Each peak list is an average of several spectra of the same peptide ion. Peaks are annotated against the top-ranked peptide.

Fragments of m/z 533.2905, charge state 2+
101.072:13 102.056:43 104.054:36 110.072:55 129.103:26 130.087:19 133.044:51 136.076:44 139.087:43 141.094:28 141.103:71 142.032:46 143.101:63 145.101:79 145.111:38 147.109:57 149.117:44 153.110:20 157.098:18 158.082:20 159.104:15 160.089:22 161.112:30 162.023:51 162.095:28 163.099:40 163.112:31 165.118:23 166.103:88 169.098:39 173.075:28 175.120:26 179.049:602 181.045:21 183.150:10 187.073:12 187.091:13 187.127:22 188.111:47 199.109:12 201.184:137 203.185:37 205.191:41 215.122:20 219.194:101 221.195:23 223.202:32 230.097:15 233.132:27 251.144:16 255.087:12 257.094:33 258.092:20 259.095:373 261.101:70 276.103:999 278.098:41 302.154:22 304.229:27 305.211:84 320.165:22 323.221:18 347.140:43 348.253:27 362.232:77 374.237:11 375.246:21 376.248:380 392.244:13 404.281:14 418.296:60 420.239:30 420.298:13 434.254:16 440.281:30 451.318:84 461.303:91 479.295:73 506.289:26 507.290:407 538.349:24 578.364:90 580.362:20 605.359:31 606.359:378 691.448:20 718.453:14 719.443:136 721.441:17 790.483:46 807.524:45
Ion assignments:
  276.103 y2
  179.049 y1
  507.290 b2
  376.248 b1
  606.359 b3
  719.443 b4
  578.364 a3
  305.211 whole tag
  479.295 a2
  141.103 internal-AP-CO
  133.044 imm C(cam)
  790.483 b5
  347.140 y3
  169.098 internal-AP
  104.054 imm M
  348.253 a1
  258.092 y2-H2O
  691.448 a4
Putative peptide: (itraq8)-AMVIAPC(cam) (99%)
Modifications: an iTRAQ 8-plex tag on the N-terminus and carbamidomethylation on C7
Formula: C39[13C]7H80N11[15N]O12S2
Bond coverage: 6 of 6
Protein: Uncharacterized protein YjgR (yjgR, P39342)

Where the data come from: The analysed material came from Escherichia coli. Dissociation method: HCD.